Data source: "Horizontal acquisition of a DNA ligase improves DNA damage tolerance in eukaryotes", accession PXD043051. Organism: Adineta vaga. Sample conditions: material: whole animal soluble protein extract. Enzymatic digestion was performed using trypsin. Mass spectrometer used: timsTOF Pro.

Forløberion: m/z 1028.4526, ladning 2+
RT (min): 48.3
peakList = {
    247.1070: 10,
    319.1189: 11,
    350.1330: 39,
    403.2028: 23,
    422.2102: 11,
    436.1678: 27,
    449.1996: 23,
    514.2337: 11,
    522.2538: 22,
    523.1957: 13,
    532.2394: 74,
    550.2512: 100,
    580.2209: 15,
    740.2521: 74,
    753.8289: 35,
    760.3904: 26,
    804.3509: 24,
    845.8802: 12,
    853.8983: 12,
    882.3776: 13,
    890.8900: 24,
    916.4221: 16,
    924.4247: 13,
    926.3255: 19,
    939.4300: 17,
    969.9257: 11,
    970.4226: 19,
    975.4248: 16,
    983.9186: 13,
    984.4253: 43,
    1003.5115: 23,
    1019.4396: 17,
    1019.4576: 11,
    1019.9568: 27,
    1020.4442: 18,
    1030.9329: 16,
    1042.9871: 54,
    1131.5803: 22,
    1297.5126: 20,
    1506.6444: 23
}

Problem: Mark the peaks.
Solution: {"350.13": "b3", "436.17": "y3", "449.20": "b4", "522.25": "a5", "523.20": "y4", "532.24": "b5-H2O", "550.25": "b5", "580.22": "y5", "740.25": "y6", "753.83": "y13^2+", "760.39": "b7", "804.35": "y14^2+", "853.90": "y15^2+", "882.38": "b16-NH3^2+", "890.89": "b16^2+", "975.42": "b17-NH3^2+", "983.92": "b17^2+", "1003.51": "b9", "1019.44": "prec-H2O^2+", "1131.58": "b10", "1506.64": "y13"}

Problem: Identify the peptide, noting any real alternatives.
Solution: EGYVTPIKDQGQC(cam)GSC(cam)WA
Posterior probability: 99%